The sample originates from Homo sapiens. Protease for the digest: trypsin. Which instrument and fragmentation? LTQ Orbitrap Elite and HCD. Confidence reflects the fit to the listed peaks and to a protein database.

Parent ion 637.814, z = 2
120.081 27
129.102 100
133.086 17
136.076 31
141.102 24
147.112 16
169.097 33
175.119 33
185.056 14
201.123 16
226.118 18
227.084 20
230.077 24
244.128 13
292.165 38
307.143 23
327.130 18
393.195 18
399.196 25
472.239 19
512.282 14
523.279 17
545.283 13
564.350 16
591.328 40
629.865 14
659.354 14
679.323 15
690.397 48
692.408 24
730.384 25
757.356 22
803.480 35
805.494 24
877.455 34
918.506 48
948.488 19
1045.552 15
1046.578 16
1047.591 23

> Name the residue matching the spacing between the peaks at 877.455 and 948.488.
The spacing comes out at 71.033. That corresponds to alanine (A), residue mass 71.037.

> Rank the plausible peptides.
  DNPAFAFLHDK	0.99

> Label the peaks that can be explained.
120.081,imm F
129.102,y1-H2O
147.112,y1
230.077,b2
244.128,y2-H2O
327.130,b3
399.196,y3
512.282,y4
523.279,y9++
659.354,y5
730.384,y6
877.455,y7
948.488,y8
1045.552,y9

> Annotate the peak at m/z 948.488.
Identity of m/z 948.488: y8 - the last 8 residues (AFAFLHDK), charge 1+.

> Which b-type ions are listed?
b2 and b3.

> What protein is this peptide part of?
SURP and G-patch domain-containing protein 1 (SUGP1, Q8IWZ8), residues 216 to 226.